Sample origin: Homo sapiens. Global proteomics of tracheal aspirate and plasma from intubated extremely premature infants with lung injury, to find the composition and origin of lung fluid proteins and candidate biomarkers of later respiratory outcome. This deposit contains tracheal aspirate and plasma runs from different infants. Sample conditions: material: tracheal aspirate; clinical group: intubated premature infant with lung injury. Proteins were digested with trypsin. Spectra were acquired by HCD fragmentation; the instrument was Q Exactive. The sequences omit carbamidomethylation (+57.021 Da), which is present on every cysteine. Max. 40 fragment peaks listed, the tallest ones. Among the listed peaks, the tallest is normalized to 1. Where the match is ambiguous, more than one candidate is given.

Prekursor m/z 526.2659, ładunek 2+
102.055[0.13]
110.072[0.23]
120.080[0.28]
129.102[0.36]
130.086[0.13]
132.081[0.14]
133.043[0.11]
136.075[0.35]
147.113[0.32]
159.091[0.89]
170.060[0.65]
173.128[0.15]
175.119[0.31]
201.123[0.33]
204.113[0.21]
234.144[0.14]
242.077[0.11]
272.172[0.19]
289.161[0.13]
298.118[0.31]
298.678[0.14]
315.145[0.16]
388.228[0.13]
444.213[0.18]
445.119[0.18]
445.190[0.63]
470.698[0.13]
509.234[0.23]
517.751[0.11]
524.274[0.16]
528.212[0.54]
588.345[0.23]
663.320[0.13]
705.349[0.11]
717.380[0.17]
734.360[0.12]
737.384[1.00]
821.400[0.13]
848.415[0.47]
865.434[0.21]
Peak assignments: 147.113 (y1), 234.144 (y2), 737.384 (y7), 865.434 (y8), 315.145 (b2), 129.102 (y1-H2O), 130.086 (y1-NH3), 848.415 (y8-NH3), 298.118 (b2-NH3), 517.751 (precursor-NH3^2+), 159.091 (imm. W)
Suggested sequence: WQGTMTLSK
Assignment confidence: 0.99
Modifications: none; Chemical formula: C46H74N12O14S; Theoretical neutral mass: 1050.5168 Da; Matched intensity: 39%; Bonds covered: 4 of 8; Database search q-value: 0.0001; Protein: Cystatin-C (CST3, P01034); Position in protein: 132-140; Peptide ends: one end was not made by the enzyme